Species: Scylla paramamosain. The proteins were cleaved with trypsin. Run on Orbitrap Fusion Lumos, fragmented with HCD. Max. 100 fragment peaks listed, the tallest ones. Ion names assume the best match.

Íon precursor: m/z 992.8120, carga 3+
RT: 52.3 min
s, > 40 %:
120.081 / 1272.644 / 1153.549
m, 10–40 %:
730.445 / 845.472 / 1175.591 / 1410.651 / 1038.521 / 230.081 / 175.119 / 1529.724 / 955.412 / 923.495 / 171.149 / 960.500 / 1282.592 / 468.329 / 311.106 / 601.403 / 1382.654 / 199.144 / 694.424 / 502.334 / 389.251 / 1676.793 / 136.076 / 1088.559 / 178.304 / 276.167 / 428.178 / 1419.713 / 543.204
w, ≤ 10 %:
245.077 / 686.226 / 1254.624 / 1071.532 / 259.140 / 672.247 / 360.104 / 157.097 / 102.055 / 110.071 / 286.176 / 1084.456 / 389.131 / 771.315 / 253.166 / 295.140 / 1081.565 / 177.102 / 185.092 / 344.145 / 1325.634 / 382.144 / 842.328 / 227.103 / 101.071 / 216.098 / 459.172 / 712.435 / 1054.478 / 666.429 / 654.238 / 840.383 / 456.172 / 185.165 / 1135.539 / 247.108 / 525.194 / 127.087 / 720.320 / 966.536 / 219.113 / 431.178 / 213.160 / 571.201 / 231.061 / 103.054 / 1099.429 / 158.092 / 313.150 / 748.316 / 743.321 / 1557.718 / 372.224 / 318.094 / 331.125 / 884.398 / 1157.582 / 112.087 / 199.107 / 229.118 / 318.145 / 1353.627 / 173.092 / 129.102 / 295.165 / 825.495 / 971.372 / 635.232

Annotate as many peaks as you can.
175.12 -> y1 +R | 276.17 -> y2 +T | 389.25 -> y3 +L | 502.33 -> y4 +L | 601.40 -> y5 +V | 730.45 -> y6 +E | 845.47 -> y7 +D | 960.50 -> y8 +D | 1088.56 -> y9 +Q | 1175.59 -> y10 +S | 1272.64 -> y11 +P | 1419.71 -> y12 +F | 199.14 -> b2 +VV | 468.33 -> b4 +IR | 694.42 -> b6 +PE | 923.50 -> b9 +GGD | 1038.52 -> b10 +D | 1153.55 -> b11 +D | 1282.59 -> b12 +E | 1353.63 -> b13 +A | 1410.65 -> b14 +G | 1557.72 -> b15 +F | 158.09 -> y1-17 | 259.14 -> y2-17 | 372.22 -> y3-17 | 712.44 -> y6-18 | 1071.53 -> y9-17 | 1157.58 -> y10-18 | 1254.62 -> y11-18 | 1135.54 -> b11-18 | 171.15 -> a2 | 666.43 -> a6 | 1325.63 -> a13 | 1382.65 -> a14 | 1529.72 -> a15 | 157.10 -> internal PS-28 | 185.09 -> internal PS | 185.17 -> internal VI-28 | 199.11 -> internal PE-28 | 213.16 -> internal VI | 216.10 -> internal SQ | 227.10 -> internal PE | 229.12 -> internal EV | 231.06 -> internal DD | 245.08 -> internal DE | 295.14 -> internal PSQ-18 | 313.15 -> internal PSQ | 331.13 -> internal SQD | 344.15 -> internal DEV | 360.10 -> internal DDE | 428.18 -> internal PSQD | 456.17 -> internal PEGGD | 459.17 -> internal DDEV | 543.20 -> internal PSQDD | 571.20 -> internal PEGGDD | 672.25 -> internal PSQDDE | 101.07 -> Imm-Q | 102.06 -> Imm-E | 112.09 -> Imm-R-17 | 120.08 -> Imm-F

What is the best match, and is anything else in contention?
VVIRPEGGDDDEAGFFPSQDDEVLLTR
Assignment confidence: near certain

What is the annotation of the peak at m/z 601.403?
The annotation at m/z 601.403 is y5, which stands for the last 5 residues (VLLTR), charge 1+.

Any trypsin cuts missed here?
No, none.

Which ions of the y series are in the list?
y1, y2, y3, y4, y5, y6, y7, y8, y9, y10, y11 and y12.